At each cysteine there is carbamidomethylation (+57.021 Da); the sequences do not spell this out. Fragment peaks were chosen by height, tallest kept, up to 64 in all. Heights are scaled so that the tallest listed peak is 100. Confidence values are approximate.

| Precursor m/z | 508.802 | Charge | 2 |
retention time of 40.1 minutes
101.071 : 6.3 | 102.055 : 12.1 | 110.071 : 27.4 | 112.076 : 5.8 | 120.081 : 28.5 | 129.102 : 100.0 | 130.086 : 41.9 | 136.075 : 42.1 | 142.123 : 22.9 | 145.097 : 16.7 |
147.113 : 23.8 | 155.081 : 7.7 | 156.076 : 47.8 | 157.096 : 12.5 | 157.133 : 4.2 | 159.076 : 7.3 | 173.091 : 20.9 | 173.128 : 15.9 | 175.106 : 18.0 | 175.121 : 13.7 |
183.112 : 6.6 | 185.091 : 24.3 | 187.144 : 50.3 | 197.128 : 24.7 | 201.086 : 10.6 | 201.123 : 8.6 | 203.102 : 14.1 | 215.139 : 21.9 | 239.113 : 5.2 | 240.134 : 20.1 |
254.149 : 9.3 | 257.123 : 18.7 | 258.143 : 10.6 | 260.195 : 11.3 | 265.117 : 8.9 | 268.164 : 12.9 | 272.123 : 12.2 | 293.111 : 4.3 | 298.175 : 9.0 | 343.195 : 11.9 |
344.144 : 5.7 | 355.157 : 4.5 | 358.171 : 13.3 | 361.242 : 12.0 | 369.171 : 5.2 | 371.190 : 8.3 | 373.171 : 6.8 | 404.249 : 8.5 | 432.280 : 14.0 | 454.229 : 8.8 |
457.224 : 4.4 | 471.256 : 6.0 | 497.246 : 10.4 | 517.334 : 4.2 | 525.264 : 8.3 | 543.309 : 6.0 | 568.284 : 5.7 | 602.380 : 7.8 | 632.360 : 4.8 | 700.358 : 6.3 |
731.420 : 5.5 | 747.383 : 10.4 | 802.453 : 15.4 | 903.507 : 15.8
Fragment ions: [(147.113, "y1 +K"), (260.195, "y2 +I"), (361.242, "y3 +T"), (432.280, "y4 +A"), (602.380, "y6 +AV"), (731.420, "y7 +E"), (802.453, "y8 +A"), (903.507, "y9 +T"), (215.139, "b2 +IT"), (129.102, "y1-H2O"), (130.086, "y1-NH3"), (197.128, "b2-H2O"), (268.164, "b3-H2O"), (187.144, "a2"), (272.123, "internal AEA"), (343.195, "internal AVAT"), (371.190, "internal AEAV"), (373.171, "internal TAEA"), (102.055, "immonium E")]
Possible identities: {"ITAEAVATIK": "near certain, 99%"}
Modifications: none
Elemental formula: C45H81N11O15
Calculated monoisotopic mass: 1015.5914 Da
Cleavages seen: 8 of 9
Stretches of unproven order: A5-V6
Likely co-fragmented peptide: EKEYLLDDIKEK (3+), giving b2 258.143, y3 404.249, y4 517.334, y5 632.360, y6 747.383

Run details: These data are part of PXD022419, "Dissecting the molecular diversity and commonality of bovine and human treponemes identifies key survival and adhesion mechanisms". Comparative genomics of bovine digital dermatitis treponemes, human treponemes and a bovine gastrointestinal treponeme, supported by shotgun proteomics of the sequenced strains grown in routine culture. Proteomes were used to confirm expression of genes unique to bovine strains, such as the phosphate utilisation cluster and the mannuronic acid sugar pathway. Experimental condition: material: cell pellet. The digestion used trypsin. Instrument for these spectra: Q Exactive.